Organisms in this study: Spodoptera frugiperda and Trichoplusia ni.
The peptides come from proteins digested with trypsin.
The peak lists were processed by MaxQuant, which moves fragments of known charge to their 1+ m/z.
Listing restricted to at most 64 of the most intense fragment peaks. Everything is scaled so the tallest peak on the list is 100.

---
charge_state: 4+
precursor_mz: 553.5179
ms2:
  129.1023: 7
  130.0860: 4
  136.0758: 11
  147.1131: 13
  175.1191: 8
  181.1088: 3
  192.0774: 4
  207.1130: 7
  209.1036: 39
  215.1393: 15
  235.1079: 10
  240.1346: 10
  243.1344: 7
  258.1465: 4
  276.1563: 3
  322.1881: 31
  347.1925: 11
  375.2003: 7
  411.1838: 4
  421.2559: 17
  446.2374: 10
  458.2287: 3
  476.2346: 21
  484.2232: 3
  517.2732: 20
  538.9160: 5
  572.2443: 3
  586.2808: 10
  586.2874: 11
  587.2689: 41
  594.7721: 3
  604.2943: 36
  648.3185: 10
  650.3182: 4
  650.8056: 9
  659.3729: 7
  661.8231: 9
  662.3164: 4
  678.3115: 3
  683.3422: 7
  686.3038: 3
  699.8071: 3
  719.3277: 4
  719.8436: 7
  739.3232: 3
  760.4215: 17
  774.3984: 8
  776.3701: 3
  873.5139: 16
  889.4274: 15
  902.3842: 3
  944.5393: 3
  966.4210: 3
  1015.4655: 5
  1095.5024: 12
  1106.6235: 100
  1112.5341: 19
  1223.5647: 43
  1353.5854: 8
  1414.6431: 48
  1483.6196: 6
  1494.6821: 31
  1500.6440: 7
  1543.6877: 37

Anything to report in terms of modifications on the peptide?
Reportable modification: yes; oxidation on M7.

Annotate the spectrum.
- y1 +K, 147.11
- y2 +E, 276.16
- y3 +A, 347.19
- y4 +E, 476.23
- y5 +Q, 604.29
- y7 +GL, 774.40
- y8 +D, 889.43
- b2 +AH, 209.10
- b3 +L, 322.19
- b4 +V, 421.26
- b8^2, 484.22
- b9 +Q, 1095.50
- b10 +Q, 1223.56
- b11^2 +V, 661.82
- b12^2 +D, 719.33
- b13 +G, 1494.68
- y1-H2O, 129.10
- y1-NH3, 130.09
- y2-H2O, 258.15
- y4-H2O, 458.23
- y5-H2O, 586.28
- y5-NH3, 587.27
- a2, 181.11

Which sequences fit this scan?
AHLVFDM[Oxidation]HQQVDGLQEAEK
Conf.: 0.99

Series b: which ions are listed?
b2, b3, b4, b8, b9, b10, b11, b12 and b13.